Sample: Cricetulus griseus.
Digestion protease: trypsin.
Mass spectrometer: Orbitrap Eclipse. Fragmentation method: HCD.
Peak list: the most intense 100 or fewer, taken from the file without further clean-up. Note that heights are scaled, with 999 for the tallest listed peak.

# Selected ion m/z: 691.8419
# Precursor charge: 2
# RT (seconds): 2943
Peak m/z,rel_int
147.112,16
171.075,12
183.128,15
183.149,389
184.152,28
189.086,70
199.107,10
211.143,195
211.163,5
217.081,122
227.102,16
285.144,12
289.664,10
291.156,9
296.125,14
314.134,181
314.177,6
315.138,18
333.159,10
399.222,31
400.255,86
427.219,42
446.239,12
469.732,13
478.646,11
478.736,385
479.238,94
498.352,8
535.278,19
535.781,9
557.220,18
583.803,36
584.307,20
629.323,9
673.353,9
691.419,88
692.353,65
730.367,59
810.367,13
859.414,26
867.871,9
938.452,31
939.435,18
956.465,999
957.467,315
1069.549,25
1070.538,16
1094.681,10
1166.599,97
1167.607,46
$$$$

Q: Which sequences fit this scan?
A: SEPIPETNDGPVK
Conf.: confident, 99%

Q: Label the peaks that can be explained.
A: 147.11 is y1; 400.26 is y4; 629.32 is y6; 730.37 is y7; 859.41 is y8; 956.47 is y9; 478.74 is y9^2+; 1069.55 is y10; 535.28 is y10^2+; 1166.60 is y11; 583.80 is y11^2+; 217.08 is b2; 314.13 is b3; 427.22 is b4; 938.45 is y9-H2O; 939.44 is y9-NH3; 469.73 is y9-H2O^2+; 296.13 is b3-H2O; 189.09 is a2; 399.22 is a4; 183.15 is internal-PI-CO; 199.11 is internal-EP-CO; 211.14 is internal-PI; 227.10 is internal-EP; 557.22 is internal-PETND; 184.15 is internal-PI-CO iso1; 315.14 is b3 iso1; 479.24 is y9^2+ iso1; 535.78 is y10^2+ iso1; 584.31 is y11^2+ iso1; 957.47 is y9 iso1; 1167.61 is y11 iso1